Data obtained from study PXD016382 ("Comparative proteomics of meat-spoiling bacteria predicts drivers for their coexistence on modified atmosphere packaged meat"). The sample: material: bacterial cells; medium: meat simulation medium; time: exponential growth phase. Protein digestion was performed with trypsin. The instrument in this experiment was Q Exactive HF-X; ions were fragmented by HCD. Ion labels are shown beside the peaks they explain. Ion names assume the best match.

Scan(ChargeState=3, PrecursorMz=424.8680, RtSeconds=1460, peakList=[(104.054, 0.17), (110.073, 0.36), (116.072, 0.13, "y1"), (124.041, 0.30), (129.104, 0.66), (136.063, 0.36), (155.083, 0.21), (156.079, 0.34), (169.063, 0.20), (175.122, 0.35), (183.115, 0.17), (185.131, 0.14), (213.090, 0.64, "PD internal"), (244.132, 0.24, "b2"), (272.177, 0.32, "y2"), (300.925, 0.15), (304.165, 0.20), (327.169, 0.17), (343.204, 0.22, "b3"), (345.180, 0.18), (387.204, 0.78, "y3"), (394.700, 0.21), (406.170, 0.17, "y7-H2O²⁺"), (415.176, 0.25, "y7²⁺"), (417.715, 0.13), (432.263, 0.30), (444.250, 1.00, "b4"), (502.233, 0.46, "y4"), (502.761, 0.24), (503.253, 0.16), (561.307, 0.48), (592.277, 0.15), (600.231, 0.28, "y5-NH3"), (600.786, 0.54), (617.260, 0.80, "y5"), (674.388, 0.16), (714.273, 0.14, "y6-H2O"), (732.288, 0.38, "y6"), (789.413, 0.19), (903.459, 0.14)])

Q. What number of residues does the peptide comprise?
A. 11 residues long.

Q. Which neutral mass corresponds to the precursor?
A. Evaluating 3 × (m/z − 1.00728) gives 1271.582 Da.

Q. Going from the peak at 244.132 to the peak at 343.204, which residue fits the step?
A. Gap: 99.072 | Match: valine (V) | Residue mass: 99.068

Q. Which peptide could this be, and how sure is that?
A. KDVTPDN(deam)DDRP - near certain

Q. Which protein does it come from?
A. PspC domain-containing protein (KII88_04075, A0AB35FZ85, Leuconostoc gelidum), residues 77 to 87; the same sequence is also encoded elsewhere (other genes: 1).